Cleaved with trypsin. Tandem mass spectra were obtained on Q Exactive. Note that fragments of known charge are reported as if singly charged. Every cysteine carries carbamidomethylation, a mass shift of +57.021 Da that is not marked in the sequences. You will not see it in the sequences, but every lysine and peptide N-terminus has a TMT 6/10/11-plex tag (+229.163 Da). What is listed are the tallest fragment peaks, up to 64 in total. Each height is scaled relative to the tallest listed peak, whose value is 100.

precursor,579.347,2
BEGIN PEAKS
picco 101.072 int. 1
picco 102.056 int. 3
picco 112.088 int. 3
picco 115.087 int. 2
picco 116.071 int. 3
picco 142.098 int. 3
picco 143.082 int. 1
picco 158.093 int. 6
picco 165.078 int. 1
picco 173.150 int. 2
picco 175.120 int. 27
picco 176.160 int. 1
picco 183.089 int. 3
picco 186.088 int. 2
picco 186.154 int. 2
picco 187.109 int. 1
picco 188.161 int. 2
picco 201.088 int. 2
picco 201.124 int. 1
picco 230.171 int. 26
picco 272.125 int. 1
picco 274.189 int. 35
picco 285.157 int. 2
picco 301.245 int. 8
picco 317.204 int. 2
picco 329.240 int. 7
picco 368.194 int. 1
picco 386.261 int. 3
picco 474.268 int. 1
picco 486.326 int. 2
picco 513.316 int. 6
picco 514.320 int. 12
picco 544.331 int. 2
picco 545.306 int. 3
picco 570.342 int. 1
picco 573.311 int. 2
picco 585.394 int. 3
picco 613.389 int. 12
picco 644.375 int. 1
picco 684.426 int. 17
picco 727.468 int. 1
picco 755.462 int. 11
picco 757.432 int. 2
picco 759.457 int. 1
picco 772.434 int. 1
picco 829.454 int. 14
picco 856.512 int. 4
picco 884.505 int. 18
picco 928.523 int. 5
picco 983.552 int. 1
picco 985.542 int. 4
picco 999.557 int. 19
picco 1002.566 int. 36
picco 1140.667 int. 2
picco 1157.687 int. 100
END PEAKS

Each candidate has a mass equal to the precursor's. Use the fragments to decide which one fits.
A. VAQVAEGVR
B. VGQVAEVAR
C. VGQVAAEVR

It's C: VGQVAAEVR.

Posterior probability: 0.99
Marked peaks: 175.120 (y1) | 274.189 (y2) | 474.268 (y4) | 545.306 (y5) | 644.375 (y6) | 772.434 (y7) | 829.454 (y8) | 329.240 (b1) | 386.261 (b2) | 514.320 (b3) | 613.389 (b4) | 684.426 (b5) | 755.462 (b6) | 884.505 (b7) | 158.093 (y1-NH3) | 301.245 (a1) | 486.326 (a3) | 585.394 (a4) | 727.468 (a6) | 856.512 (a7) | 570.342 (precursor-H2O^2) | 1157.687 (precursor) | 115.087 (internal AA-CO) | 143.082 (internal AA) | 186.088 (internal GQ) | 201.088 (internal AE) | 272.125 (internal AAE) | 285.157 (internal GQV) | 101.072 (Imm-Q) | 102.056 (Imm-E) | 112.088 (Imm-R-NH3) | 230.171 (tag ion)